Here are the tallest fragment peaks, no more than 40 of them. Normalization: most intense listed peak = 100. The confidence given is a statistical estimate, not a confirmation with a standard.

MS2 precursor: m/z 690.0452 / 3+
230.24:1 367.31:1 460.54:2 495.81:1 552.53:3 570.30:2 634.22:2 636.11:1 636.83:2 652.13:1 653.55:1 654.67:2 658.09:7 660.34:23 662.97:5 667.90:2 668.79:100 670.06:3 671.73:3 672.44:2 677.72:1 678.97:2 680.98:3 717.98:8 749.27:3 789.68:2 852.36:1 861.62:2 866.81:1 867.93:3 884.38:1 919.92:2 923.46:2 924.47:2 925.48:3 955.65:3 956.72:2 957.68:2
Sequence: (+229.16)-AAM(+15.99)DN(+0.98)SEIAGEK(+229.16)K(+229.16)
Confidence: 0.99
Mods: a TMT 6/10/11-plex tag on the N-terminus, oxidation on M3, deamidation on N5, a TMT 6/10/11-plex tag on K12 and a TMT 6/10/11-plex tag on K13
Molecular formula: C79[13C]12H153N18[15N]3O30S
Backbone bonds with an ion: 4 of 12
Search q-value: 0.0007
Protein: MICOS complex subunit MIC60 (IMMT, Q16891)
Location: 258-270
Species: Homo sapiens
Measured neutral mass: 2067.114 Da
What each peak is:
668.79 → b11^2
660.34 → y8^2
717.98 → y9^2
749.27 → b5
552.53 → y6^2
634.22 → b4

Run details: Derived from Homo sapiens. The sample: run type: fraction series; material: hiPSC-derived pancreatic endocrine cells and adult pancreatic islets (mixed in TMT pool); extract: basic pH reversed-phase peptide fraction. The protease used was trypsin. Run on Orbitrap Fusion, fragmented with CID. Low-resolution MS/MS; allow 0.5 m/z on fragment masses.